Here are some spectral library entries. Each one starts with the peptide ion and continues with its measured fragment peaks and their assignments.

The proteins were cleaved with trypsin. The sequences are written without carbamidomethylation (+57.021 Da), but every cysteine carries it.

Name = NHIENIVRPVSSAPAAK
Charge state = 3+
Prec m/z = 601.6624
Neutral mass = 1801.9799
# Ion m/z,rel_int,assignment
1802.966,1.00,
1784.940,0.26,
1767.920,0.13,
1551.880,0.13,y_15
1688.920,0.07,y_16
252.102,0.07,
1438.798,0.06,y_14
1417.752,0.04,b_13
235.078,0.03,
1656.879,0.02,b_16
724.887,0.02,
794.426,0.02,
566.973,0.02,
827.451,0.02,y_9
365.185,0.02,
581.312,0.02,
700.368,0.01,b_13-H2O 2+
450.720,0.01,
691.860,0.01,
598.355,0.01,y_12 2+
670.820,0.01,
727.873,0.01,
683.345,0.01,
434.202,0.01,
820.435,0.01,b_7
480.247,0.01,b_8-NH3 2+
561.970,0.01,
706.807,0.01,
P(correct): 0.99

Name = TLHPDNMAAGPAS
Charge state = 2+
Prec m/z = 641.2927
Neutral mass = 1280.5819
# Ion m/z,rel_int,assignment
951.432,1.00,b_9
1008.451,0.79,b_10
880.390,0.72,b_8
1105.500,0.67,b_11
274.133,0.33,y_3
331.158,0.32,y_4
809.355,0.25,b_7
440.694,0.24,b_8 2+
889.924,0.20,
380.215,0.17,
352.190,0.17,b_3
504.725,0.15,b_10 2+
518.258,0.15,
391.184,0.14,
588.772,0.13,b_12 2+
496.226,0.12,
862.368,0.12,b_8-H2O
485.706,0.11,
491.238,0.11,
603.955,0.11,
596.937,0.11,
672.328,0.11,
548.271,0.10,
880.419,0.10,
602.674,0.10,
607.322,0.10,
620.258,0.10,
632.791,0.10,
738.375,0.10,
705.316,0.10,
556.254,0.10,
826.286,0.10,
632.281,0.10,precursor-H2O 2+
708.338,0.10,
886.422,0.09,
413.214,0.09,
585.267,0.09,
402.204,0.09,
579.285,0.09,
450.188,0.09,
592.781,0.09,
619.228,0.09,
329.138,0.09,
396.186,0.09,
463.192,0.09,
765.379,0.09,
476.717,0.09,
481.237,0.08,
952.413,0.08,
358.065,0.08,
543.974,0.08,
600.237,0.08,int. PDNMAA
632.771,0.08,precursor-NH3 2+
459.202,0.08,
551.278,0.08,
785.325,0.08,
590.768,0.07,y_12 2+
624.125,0.07,
643.258,0.07,
648.208,0.07,
615.231,0.07,
459.169,0.07,
550.779,0.07,
551.237,0.07,
P(correct): 0.99

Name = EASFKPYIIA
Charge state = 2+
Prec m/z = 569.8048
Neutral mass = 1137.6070
# Ion m/z,rel_int,assignment
936.474,1.00,b_8
918.472,0.50,b_8-H2O
704.427,0.47,y_6
823.398,0.35,b_7
502.297,0.34,int. KPYI
908.473,0.33,a_8
890.471,0.31,
936.506,0.27,
805.375,0.27,b_7-H2O
563.273,0.25,b_5
727.348,0.25,
736.396,0.22,
649.372,0.22,
726.846,0.19,
922.434,0.19,
423.232,0.19,
632.329,0.18,
373.146,0.17,
374.197,0.16,
761.382,0.15,
359.163,0.14,
733.858,0.14,
425.732,0.14,
691.822,0.14,
233.095,0.13,
517.205,0.13,
527.235,0.13,
412.196,0.12,b_7 2+
677.306,0.12,
316.217,0.12,y_3
402.203,0.12,
686.417,0.12,
939.564,0.11,
1010.574,0.11,
288.108,0.11,
551.795,0.11,
536.733,0.11,
921.406,0.11,
612.313,0.11,
450.733,0.10,
792.421,0.10,
928.927,0.10,
363.224,0.10,
475.251,0.10,
751.441,0.10,
807.436,0.10,
918.434,0.10,
677.339,0.10,
261.154,0.10,
611.626,0.10,
795.378,0.10,
1033.545,0.09,
511.281,0.09,
552.249,0.09,
585.283,0.09,
623.313,0.09,
232.074,0.09,
340.186,0.09,
261.121,0.09,
299.168,0.09,
851.500,0.09,y_7
446.734,0.09,
490.286,0.09,
499.486,0.09,
P(correct): 0.98